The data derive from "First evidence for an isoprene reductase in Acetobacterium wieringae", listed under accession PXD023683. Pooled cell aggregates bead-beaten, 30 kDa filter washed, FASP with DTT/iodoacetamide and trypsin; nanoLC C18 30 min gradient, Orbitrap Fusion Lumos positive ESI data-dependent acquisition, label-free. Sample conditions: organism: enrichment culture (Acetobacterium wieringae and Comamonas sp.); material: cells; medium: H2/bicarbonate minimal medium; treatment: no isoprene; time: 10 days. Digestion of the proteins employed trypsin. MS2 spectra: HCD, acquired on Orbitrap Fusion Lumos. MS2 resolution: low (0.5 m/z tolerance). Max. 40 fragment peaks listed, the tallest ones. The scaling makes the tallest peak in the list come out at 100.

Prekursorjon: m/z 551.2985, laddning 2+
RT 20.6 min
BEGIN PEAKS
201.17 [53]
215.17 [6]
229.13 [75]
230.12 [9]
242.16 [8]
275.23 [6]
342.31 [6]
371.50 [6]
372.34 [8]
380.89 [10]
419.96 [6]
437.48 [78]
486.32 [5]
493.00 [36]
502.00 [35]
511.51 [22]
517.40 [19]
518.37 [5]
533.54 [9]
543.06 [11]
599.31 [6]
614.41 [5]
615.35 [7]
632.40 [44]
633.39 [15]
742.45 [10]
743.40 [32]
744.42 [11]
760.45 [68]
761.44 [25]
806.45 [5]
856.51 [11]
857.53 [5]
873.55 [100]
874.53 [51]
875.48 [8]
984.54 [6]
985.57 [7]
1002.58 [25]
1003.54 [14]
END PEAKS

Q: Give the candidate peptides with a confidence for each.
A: VEIQDNQKK
Est. probability: 0.99
Not ruled out: nothing close

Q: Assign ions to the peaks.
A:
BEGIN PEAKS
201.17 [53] a2
215.17 [6] n/a
229.13 [75] b2
230.12 [9] n/a
242.16 [8] n/a
275.23 [6] y2
342.31 [6] b3
371.50 [6] n/a
372.34 [8] n/a
380.89 [10] y6²⁺
419.96 [6] n/a
437.48 [78] y7²⁺
486.32 [5] n/a
493.00 [36] y8-H2O²⁺
502.00 [35] y8²⁺
511.51 [22] n/a
517.40 [19] y4
518.37 [5] y4+i
533.54 [9] n/a
543.06 [11] n/a
599.31 [6] n/a
614.41 [5] y5-H2O
615.35 [7] y5-NH3
632.40 [44] y5
633.39 [15] y5+i
742.45 [10] y6-H2O
743.40 [32] y6-NH3
744.42 [11] y6-NH3+i
760.45 [68] y6
761.44 [25] y6+i
806.45 [5] n/a
856.51 [11] y7-NH3
857.53 [5] y7-NH3+i
873.55 [100] y7
874.53 [51] y7+i
875.48 [8] n/a
984.54 [6] y8-H2O
985.57 [7] y8-NH3
1002.58 [25] y8
1003.54 [14] y8+i
END PEAKS

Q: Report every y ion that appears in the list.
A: y2, y4, y5, y6, y7 and y8.

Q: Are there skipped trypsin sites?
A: Uncut after K8; total 1.

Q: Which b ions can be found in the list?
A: b2 and b3.

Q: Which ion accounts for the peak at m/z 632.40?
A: For m/z 632.40, the assignment is y5: the last 5 residues (DNQKK), charge 1+.